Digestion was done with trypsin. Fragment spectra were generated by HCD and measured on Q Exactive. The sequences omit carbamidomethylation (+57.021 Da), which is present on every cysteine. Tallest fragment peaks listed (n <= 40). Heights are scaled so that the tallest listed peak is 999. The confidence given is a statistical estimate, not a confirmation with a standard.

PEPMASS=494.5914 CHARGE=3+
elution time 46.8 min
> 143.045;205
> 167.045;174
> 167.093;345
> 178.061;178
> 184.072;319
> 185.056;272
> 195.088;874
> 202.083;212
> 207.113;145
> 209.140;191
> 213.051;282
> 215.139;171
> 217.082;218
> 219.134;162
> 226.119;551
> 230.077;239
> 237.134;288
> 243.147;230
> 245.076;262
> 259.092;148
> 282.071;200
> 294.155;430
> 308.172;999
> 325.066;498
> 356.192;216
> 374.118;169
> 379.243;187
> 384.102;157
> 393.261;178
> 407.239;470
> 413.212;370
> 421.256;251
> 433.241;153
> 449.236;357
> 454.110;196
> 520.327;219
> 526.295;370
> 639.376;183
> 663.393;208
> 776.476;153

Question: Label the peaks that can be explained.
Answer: 202.083 (a2) | 207.113 (y4^2+) | 213.051 (b2-NH3) | 219.134 (y2) | 230.077 (b2) | 356.192 (y3) | 413.212 (y4) | 526.295 (y5) | 639.376 (y6)

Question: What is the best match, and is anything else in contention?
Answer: NDEELNKLLGHVT
Confidence: secure, 99%

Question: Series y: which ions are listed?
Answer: y2, y3, y4, y5 and y6.

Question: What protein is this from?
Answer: Histone H2A (MMYC01_207310, A0A175VTM6), residues 92 to 104.

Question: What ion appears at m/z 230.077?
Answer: m/z 230.077 is assigned as b2, that is, the first 2 residues (ND), charge 1+.